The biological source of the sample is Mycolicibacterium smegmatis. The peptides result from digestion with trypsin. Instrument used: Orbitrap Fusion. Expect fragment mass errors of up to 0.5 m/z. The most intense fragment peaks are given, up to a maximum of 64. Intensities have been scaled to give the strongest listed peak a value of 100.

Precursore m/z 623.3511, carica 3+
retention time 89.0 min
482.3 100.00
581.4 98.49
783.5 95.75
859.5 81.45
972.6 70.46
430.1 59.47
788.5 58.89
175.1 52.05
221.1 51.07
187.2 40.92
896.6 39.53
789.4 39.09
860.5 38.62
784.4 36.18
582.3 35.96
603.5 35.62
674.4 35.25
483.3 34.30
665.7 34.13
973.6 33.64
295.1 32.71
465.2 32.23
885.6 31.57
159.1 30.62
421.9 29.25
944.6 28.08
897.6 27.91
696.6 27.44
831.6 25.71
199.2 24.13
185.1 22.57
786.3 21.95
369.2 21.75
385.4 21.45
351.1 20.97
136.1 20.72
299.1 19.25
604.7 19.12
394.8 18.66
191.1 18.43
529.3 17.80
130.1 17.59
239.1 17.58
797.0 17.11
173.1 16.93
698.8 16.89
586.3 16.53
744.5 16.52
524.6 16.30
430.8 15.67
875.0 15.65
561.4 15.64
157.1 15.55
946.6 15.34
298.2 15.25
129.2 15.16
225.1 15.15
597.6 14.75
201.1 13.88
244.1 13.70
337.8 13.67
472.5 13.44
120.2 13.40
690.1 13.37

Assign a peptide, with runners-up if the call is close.
1. FRIDAANALISDVPPLR | 99%

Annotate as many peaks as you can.
y4 482.3; y5 581.4; y7 783.5; b8 859.5; b9 972.6; b8^2 430.1; b7 788.5; y1 175.1; y8 896.6; b7 iso1 789.4; b8 iso1 860.5; y7 iso1 784.4; y5 iso1 582.3; b5 603.5; b6 674.4; y4 iso1 483.3; b9 iso1 973.6; y8 iso1 897.6; y3 385.4; b7^2 394.8; b5-NH3 586.3; b6^2 337.8; immonium F 120.2

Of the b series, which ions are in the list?
b5, b6, b7, b8 and b9.

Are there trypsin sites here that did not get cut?
Yes, 1: after R2.